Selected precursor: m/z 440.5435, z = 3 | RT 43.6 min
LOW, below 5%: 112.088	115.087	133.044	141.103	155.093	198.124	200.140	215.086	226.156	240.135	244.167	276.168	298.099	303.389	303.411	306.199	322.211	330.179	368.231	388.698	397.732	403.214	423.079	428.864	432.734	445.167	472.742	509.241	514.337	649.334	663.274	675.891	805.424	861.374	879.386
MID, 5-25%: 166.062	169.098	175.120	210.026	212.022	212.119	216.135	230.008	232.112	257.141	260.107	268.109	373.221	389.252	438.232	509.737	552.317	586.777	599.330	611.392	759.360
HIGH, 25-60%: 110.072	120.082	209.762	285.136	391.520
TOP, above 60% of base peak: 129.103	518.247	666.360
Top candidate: FHC[Carbamidomethyl]VC[Carbamidomethyl]SRPTR (confident)
Chemical formula: C54H86N20O15S2
Theoretical neutral mass: 1318.6023 Da
Share of listed intensity explained: 51%
Cleavages seen: 7 of 9
Species: Drosophila melanogaster
Residues the ladder does not order: C5-R7
Fragment ions: {"H immonium": 110.072, "R-NH3 immonium": 112.088, "F immonium": 120.082, "C(cam) immonium": 133.044, "y1": 175.120, "int(C[Carbamidomethyl]V-CO)": 232.112, "a2": 257.141, "int(C[Carbamidomethyl]V)": 260.107, "y2": 276.168, "b2": 285.136, "int(HC[Carbamidomethyl])": 298.099, "y3": 373.221, "y6^2": 388.698, "y9^3": 391.520, "y7^2": 438.232, "b3": 445.167, "y8-H2O^2": 509.241, "y8-NH3^2": 509.737, "y8^2": 518.247, "y9^2": 586.777, "y5-NH3": 599.330, "y6-NH3": 759.360}

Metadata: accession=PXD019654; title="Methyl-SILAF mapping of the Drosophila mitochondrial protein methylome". Sample organism: Drosophila melanogaster. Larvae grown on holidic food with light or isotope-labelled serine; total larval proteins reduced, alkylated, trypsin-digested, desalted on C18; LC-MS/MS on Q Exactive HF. Digest: trypsin. Fragmentation by HCD.